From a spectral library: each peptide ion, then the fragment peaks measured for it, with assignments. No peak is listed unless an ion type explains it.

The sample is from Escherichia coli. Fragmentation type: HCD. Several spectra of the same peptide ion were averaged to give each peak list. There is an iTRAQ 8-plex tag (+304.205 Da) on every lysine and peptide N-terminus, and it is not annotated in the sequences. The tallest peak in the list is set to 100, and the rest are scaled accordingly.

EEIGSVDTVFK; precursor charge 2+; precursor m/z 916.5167
305.212 39 cleaved tag
434.256 83 b1
451.319 67 y1
535.305 21 a2
563.299 100 b2
598.390 35 y2
676.387 38 b3
820.438 26 b5
1034.531 33 b7
Match probability: 99%

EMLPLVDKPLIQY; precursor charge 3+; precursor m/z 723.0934
136.077 45 imm Y
182.083 29 y1
292.131 54 y2-H2O
293.112 27 y2-NH3
305.212 54 cleaved tag
434.255 54 b1
565.297 78 b2
678.382 100 b3
767.961 33 b8++
888.521 23 b5
Match probability: 99%